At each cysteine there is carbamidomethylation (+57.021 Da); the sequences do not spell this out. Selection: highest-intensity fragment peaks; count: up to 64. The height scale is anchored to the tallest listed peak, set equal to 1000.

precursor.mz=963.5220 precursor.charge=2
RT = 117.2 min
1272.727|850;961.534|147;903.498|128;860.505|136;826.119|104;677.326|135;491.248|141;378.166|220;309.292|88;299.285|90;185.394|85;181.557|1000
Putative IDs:
  VYDLYPTLTPLAVAYAR: very likely
Modified residues: none | Elemental formula: C92H140N20O25 | Monoisotopic mass: 1925.0299 Da | Error: -0.2 ppm | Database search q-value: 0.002 | Neutral mass: 1925.029 Da | Peptide ends: one end was not made by the enzyme | Stretches of unproven order: V1-D3, P6-L8, P10-R17
Ion assignments:
378.166	b3
491.248	b4
860.505	y8
961.534	y9
1272.727	y12

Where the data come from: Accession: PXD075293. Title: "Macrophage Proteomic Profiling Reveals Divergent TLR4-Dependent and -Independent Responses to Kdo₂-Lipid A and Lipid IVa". Sample organism: Mus musculus. Sample details: strain: immortalized bone-marrow-derived macrophages (iBMDM); material: cells; genotype: wild type; treatment: Pam3CSK4 priming then transfected Kdo2-lipid A (double stimulation); time: 6 h priming then 24 h transfection. The proteins had been digested by trypsin. Tandem mass spectra were obtained on LTQ Orbitrap Elite by means of HCD fragmentation.